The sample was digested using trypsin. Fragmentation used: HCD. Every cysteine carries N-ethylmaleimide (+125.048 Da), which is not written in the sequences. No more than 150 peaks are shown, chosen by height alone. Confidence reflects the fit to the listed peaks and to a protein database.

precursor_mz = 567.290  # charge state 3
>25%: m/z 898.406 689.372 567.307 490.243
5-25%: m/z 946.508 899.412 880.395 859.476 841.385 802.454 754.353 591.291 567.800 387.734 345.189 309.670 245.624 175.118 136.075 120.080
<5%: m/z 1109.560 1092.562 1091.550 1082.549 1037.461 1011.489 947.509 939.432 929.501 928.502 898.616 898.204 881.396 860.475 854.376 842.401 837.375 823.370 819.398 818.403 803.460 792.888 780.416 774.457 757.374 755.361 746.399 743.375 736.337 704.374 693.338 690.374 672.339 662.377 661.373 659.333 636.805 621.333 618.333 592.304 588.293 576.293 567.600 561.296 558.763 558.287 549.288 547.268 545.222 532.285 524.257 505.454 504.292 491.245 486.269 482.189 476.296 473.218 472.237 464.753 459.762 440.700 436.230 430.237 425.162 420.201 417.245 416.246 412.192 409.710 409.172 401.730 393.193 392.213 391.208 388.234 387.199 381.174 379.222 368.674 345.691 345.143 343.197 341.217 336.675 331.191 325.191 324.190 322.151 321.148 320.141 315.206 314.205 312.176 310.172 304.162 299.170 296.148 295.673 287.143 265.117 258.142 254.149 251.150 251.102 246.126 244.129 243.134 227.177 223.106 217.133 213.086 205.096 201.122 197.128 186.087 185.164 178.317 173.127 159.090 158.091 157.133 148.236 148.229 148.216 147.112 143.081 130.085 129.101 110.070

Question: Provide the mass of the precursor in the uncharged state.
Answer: The value is 1698.848 Da, the product of (m/z − 1.00728) and 3.

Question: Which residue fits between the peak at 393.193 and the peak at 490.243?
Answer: The observed gap, 97.050, agrees with the residue mass of proline (P), 97.053.

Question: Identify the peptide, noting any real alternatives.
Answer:
1) PGVHINAIGSYTPSMR | 99%

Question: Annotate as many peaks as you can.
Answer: 110.070 [imm. H], 136.075 [imm. Y], 158.091 [y1-NH3], 175.118 [y1], 186.087 [int NA], 223.106 [int SY-CO], 245.624 [y4 2+], 246.126 [y4 2+ 13C], 251.102 [int SY], 251.150 [int HI], 254.149 [b3], 258.142 [int IGS], 265.117 [int YT], 287.143 [y5-H2O 2+], 296.148 [y5 2+], 299.170 [int INA], 309.670 [b6 2+], 310.172 [b6 2+ 13C], 336.675 [b7-NH3 2+], 345.189 [b7 2+], 345.691 [b7 2+ 13C], 368.674 [y6-H2O 2+], 391.208 [b4], 392.213 [b4 13C], 393.193 [y3], 401.730 [b8 2+], 409.172 [int GSYT], 412.192 [y7-H2O 2+], 430.237 [b9 2+], 436.230 [int HINA], 440.700 [y8-H2O 2+], 464.753 [b10-H2O 2+], 472.237 [y4-H2O], 473.218 [y4-NH3], 476.296 [a5], 490.243 [y4], 491.245 [y4 13C], 504.292 [b5], 591.291 [y5], 618.333 [b6], 661.373 [a7], 662.377 [a7 13C], 672.339 [b7-NH3], 689.372 [b7], 690.374 [b7 13C], 736.337 [y6-H2O], 754.353 [y6], 755.361 [y6 13C], 774.457 [a8], 802.454 [b8], 803.460 [b8 13C], 823.370 [y7-H2O], 841.385 [y7], 859.476 [b9], 860.475 [b9 13C], 880.395 [y8-H2O], 881.396 [y8-H2O 13C], 898.406 [y8], 899.412 [y8 13C], 928.502 [b10-H2O], 929.501 [b10-H2O 13C], 946.508 [b10], 947.509 [b10 13C], 1011.489 [y9], 1091.550 [b11-H2O], 1092.562 [b11-H2O 13C]

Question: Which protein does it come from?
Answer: Ornithine cyclodeaminase (FGENESH: predicted gene_6.406, A0A0K3CF91, Rhodotorula toruloides), residues 200 to 215.